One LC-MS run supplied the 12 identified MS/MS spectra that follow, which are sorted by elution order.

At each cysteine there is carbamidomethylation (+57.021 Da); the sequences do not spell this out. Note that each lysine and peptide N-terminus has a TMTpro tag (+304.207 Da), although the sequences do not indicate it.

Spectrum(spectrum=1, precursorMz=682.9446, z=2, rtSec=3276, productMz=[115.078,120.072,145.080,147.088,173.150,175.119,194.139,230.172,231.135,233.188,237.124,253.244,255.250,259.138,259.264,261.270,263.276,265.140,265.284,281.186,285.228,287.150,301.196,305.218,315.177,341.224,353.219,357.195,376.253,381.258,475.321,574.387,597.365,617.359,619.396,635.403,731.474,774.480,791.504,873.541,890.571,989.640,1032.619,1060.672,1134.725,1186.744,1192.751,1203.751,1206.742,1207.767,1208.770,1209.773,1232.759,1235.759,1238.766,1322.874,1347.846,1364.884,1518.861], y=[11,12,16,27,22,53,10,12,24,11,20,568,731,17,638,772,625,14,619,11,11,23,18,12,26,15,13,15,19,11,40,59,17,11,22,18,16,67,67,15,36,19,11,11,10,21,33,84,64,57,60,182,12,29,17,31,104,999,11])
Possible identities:
  AVVPSKR | 90%
PTMs: only the fixed ones
Backbone bonds with an ion: 4 of 6
Annotation: 1364.884 [p]; 774.480 [y4-NH3]; 791.504 [y4]; 574.387 [b3]; 175.119 [y1]; 475.321 [b2]; 890.571 [y5]; 376.253 [b1]; 989.640 [y6]; 873.541 [y5-NH3]

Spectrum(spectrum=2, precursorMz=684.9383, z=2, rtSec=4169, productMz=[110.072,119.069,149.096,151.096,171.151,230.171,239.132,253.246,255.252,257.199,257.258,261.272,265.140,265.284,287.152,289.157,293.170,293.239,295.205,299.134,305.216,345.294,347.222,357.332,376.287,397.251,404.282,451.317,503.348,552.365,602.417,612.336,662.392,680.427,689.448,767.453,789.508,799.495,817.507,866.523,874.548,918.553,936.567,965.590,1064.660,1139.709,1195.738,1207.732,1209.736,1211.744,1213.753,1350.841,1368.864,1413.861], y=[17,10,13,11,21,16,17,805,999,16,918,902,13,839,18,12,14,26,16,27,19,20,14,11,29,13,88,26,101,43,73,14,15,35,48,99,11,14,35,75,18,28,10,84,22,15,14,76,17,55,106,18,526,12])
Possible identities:
  VVVSQTK | 90%
PTMs: only the fixed ones
Backbone bonds with an ion: 6 of 6
Annotation: 1368.864 [p]; 503.348 [b2]; 767.453 [y4]; 404.282 [b1]; 965.590 [y6]; 866.523 [y5]; 602.417 [b3]; 689.448 [b4]; 552.365 [y2]; 680.427 [y3]; 817.507 [b5]; 376.287 [a1]; 918.553 [b6]; 451.317 [y1]; 799.495 [b5-H2O]; 789.508 [a5]

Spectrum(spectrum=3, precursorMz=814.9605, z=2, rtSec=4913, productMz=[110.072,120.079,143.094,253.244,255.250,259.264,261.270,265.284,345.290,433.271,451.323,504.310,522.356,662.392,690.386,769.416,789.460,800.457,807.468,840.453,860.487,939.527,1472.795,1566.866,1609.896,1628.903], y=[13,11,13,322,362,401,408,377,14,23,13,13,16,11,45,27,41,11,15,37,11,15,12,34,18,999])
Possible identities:
  QAWVASCAK | 90%
PTMs: only the fixed ones
Backbone bonds with an ion: 7 of 8
Annotation: 1628.903 [p]; 690.386 [b3]; 789.460 [b4]; 840.453 [y5]; 769.416 [y4]; 433.271 [b1]; 522.356 [y2]; 939.527 [y6]; 504.310 [b2]; 451.323 [y1]; 860.487 [b5]; 662.392 [a3]

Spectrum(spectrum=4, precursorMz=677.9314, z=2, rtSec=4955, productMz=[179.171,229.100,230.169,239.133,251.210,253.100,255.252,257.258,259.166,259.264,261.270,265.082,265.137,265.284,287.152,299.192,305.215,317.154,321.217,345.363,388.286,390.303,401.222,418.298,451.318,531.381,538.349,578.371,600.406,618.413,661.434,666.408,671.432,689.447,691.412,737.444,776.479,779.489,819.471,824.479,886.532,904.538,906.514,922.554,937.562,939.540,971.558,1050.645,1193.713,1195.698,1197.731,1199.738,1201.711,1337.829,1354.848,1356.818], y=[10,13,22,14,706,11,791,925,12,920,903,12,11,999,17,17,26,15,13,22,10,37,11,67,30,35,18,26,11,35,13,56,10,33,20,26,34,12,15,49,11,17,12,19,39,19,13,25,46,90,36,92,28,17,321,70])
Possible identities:
  LLSASQK | 90%
PTMs: only the fixed ones
Backbone bonds with an ion: 6 of 6
From protein: Cytochrome c oxidase subunit 4 (LOC100770670, G3GRW1)
Annotation: 1354.848 [p]; 418.298 [b1]; 666.408 [y3]; 824.479 [y5]; 937.562 [y6]; 390.303 [a1]; 531.381 [b2]; 618.413 [b3]; 776.479 [b5]; 689.447 [b4]; 451.318 [y1]; 737.444 [y4]; 305.215 [tag ion]; 904.538 [b6]; 886.532 [b6-H2O]; 600.406 [b3-H2O]; 671.432 [b4-H2O]

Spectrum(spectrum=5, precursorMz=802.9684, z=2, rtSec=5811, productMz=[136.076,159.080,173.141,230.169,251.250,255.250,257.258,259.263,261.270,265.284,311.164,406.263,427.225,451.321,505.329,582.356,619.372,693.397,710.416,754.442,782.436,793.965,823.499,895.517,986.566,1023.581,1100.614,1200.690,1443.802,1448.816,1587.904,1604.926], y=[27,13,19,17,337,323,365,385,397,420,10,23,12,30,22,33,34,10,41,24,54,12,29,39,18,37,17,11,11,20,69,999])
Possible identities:
  TVNYIQMK | 90%
PTMs: only the fixed ones
Backbone bonds with an ion: 7 of 7
Annotation: 1604.926 [p]; 782.436 [b4]; 710.416 [y3]; 895.517 [b5]; 1023.581 [b6]; 619.372 [b3]; 582.356 [y2]; 451.321 [y1]; 823.499 [y4]; 136.076 [imm. Y]; 754.442 [a4]; 406.263 [b1]; 505.329 [b2]; 986.566 [y5]; 1100.614 [y6]; 793.965 [p-H2O++]; 693.397 [y3-NH3]

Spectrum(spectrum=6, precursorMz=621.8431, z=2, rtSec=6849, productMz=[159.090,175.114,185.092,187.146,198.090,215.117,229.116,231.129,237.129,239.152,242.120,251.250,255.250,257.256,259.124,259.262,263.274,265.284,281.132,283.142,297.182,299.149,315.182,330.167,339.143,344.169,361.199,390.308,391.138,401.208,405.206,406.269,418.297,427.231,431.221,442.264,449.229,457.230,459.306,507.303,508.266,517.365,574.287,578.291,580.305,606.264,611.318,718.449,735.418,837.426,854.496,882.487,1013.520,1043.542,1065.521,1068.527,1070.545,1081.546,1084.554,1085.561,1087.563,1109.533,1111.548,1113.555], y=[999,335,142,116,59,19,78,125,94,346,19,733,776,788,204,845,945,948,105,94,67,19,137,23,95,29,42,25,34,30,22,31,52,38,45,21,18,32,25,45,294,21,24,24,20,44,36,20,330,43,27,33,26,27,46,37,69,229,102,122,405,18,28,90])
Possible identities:
  TTLDFWR | 90%
PTMs: only the fixed ones
Backbone bonds with an ion: 4 of 6
Annotation: 159.090 [imm. W]; 735.418 [b4]; 508.266 [y3]; 507.303 [b2]; 606.264 [y4-NH3]; 837.426 [y6]; 361.199 [y2]; 882.487 [b5]; 344.169 [y2-NH3]; 854.496 [a5]

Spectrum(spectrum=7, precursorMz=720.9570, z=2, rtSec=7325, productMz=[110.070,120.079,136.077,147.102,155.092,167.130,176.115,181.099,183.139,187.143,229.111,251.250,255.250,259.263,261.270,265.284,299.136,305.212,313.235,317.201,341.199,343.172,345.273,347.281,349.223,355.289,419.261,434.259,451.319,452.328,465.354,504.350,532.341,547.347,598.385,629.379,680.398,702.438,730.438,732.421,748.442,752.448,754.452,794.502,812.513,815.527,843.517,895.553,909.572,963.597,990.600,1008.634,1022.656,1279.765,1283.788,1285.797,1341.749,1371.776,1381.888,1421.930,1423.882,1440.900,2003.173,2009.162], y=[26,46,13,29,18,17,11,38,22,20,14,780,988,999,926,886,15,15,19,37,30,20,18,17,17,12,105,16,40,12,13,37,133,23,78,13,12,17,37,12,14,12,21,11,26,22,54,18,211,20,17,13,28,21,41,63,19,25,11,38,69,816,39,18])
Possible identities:
  NLPTLFK | 90%
PTMs: only the fixed ones
Backbone bonds with an ion: 6 of 6
Annotation: 1440.900 [p]; 909.572 [y5]; 532.341 [b2]; 419.261 [b1]; 598.385 [y2]; 843.517 [b5]; 120.079 [imm. F]; 451.319 [y1]; 504.350 [a2]; 730.438 [b4]; 1022.656 [y6]; 812.513 [y4]; 815.527 [a5]; 990.600 [b6]; 305.212 [tag ion]; 794.502 [y4-H2O]

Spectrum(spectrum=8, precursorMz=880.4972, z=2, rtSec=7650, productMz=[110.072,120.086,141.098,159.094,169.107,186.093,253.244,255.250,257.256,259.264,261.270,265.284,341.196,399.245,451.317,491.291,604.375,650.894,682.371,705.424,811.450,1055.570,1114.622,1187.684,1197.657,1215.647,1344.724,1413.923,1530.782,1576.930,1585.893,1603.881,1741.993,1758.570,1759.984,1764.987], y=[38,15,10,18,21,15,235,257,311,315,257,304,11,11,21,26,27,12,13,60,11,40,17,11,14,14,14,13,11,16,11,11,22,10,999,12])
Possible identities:
  WITPFTSGDK | 90%
PTMs: only the fixed ones
Backbone bonds with an ion: 5 of 9
From protein: Short-chain specific acyl-CoA dehydrogenase, mitochondrial (Acads, G3HI59)
Annotation: 1759.984 [p]; 705.424 [b3]; 1055.570 [y7]; 604.375 [b2]; 491.291 [b1]; 451.317 [y1]; 159.094 [imm. W]; 811.450 [y5]

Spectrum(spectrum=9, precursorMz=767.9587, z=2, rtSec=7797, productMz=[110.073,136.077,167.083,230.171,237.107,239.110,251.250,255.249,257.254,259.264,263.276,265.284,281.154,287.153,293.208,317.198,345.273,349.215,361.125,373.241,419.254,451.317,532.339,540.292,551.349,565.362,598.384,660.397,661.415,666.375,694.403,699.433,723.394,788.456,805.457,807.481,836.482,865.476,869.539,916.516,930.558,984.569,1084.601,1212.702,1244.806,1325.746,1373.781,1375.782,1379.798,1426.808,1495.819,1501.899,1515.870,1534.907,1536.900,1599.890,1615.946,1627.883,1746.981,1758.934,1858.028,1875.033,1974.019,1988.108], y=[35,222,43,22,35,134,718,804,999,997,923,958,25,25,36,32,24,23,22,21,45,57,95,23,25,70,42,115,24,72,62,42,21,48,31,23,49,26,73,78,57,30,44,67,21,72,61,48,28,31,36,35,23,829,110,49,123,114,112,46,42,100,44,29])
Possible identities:
  FVDGLTFK | 90%
PTMs: only the fixed ones
Backbone bonds with an ion: 6 of 7
Annotation: 1534.907 [p]; 869.539 [y5]; 666.375 [b3]; 451.317 [y1]; 836.482 [b5]; 1084.601 [b7]; 598.384 [y2]; 699.433 [y3]; 984.569 [y6]; 551.349 [b2]; 723.394 [b4]
Probably co-isolated: NLQQQYLQMNQEVTNLRPLK, charge 4, m/z 767.43; its peaks: 532.339 [b2]; 660.397 [b3]; 788.456 [b4]; 916.516 [b5]; 1501.899 [y10]; 1615.946 [y11]; 1746.981 [y12]; 1875.033 [y13]; 1988.108 [y14]

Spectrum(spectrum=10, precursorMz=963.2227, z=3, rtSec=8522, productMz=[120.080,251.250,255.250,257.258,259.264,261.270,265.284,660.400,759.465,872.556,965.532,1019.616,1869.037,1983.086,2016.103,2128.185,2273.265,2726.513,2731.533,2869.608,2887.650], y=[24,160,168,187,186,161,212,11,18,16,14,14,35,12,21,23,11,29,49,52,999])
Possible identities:
  LNQVIFPVSYNDKFYK | 90%
PTMs: only the fixed ones
Backbone bonds with an ion: 4 of 15
Annotation: 2887.650 [p]; 1869.037 [y10]; 120.080 [imm. F]; 2016.103 [y11]; 759.465 [b4]; 872.556 [b5]; 1019.616 [b6]; 660.400 [b3]

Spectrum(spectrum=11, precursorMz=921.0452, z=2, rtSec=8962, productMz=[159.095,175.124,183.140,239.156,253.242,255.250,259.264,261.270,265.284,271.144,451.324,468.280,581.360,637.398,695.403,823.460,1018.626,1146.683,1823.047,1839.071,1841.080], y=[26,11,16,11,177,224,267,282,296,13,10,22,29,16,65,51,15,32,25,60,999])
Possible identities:
  YLNPLLGEWK | 90%
PTMs: only the fixed ones
Backbone bonds with an ion: 6 of 9
From protein: Kelch-like protein 22 (Klhl22, A0A8C2M4F1)
Annotation: 1841.080 [p]; 695.403 [b3]; 823.460 [y4]; 1146.683 [y7]; 581.360 [b2]; 468.280 [b1]; 637.398 [y2]; 1018.626 [b6]; 451.324 [y1]

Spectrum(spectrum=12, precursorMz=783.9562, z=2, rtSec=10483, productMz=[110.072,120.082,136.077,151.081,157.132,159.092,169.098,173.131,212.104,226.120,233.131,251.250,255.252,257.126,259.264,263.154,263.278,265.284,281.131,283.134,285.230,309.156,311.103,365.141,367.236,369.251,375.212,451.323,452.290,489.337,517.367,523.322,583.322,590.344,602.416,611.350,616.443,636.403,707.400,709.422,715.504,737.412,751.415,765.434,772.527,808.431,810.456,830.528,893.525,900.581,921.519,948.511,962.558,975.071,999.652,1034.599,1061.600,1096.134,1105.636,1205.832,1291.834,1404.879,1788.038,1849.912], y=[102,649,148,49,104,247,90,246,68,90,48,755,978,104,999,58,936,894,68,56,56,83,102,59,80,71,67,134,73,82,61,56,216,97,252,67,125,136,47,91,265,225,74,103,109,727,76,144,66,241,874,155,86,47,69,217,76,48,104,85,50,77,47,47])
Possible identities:
  LALLGQVFLDSS | 90%
PTMs: only the fixed ones
Backbone bonds with an ion: 6 of 11
From protein: alpha-1,2-Mannosidase (LOC100753801, A0A3L7HDR0)
Annotation: 120.082 [imm. F]; 715.504 [b4]; 602.416 [b3]; 900.581 [b6]; 772.527 [b5]; 489.337 [b2]; 999.652 [b7]

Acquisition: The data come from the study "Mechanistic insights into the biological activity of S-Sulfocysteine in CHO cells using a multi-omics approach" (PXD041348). The specimen is from Cricetulus griseus. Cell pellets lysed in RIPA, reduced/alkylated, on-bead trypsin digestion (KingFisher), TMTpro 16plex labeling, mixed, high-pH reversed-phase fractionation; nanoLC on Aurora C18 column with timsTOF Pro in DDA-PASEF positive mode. The digest was prepared with trypsin. Instrument used: timsTOF Pro.